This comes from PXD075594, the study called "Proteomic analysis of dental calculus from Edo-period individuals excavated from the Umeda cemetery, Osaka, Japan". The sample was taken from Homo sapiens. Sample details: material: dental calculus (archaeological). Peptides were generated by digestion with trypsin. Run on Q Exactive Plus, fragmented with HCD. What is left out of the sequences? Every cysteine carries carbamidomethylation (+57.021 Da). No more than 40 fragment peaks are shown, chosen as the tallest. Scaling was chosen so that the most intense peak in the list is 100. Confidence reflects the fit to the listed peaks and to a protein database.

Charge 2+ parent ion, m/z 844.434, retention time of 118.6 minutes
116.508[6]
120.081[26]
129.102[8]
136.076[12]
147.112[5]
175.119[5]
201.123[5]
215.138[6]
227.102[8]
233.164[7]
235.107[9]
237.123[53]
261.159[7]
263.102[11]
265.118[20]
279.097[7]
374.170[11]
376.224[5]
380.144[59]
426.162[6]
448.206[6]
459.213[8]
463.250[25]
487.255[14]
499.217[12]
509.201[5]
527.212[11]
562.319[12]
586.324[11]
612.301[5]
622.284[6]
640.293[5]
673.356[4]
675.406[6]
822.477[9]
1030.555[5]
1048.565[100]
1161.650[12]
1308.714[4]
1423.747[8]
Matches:
1. TYN(+0.98)FLPEFLVSTQK	99%
Elemental formula: C80H118N16O24
Matched intensity: 93%
Cleavages seen: 9 of 13
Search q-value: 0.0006
Observed mass: 1686.853 Da
Order not shown by the fragments: T1-Y2, P6-E7, S11-Q13
What each peak is: 120.081 imm. F | 129.102 y1-H2O+ | 136.076 imm. Y | 147.112 y1+ | 227.102 internal-PE | 233.164 internal-FL-CO | 235.107 internal-N(+0.98)F-CO | 237.123 a2+ | 261.159 internal-FL | 263.102 internal-N(+0.98)F | 265.118 b2+ | 279.097 internal-YN(+0.98) | 374.170 internal-PEF | 380.144 b3+ | 426.162 internal-YN(+0.98)F | 463.250 y4+ | 487.255 internal-FLPE | 499.217 a4+ | 509.201 b4-H2O+ | 527.212 b4+ | 562.319 y5+ | 586.324 internal-PEFLV | 612.301 a5+ | 622.284 b5-H2O+ | 640.293 b5+ | 673.356 internal-PEFLVS | 675.406 y6+ | 822.477 y7+ | 1030.555 y9-H2O+ | 1048.565 y9+ | 1161.650 y10+ | 1308.714 y11+ | 1423.747 y12+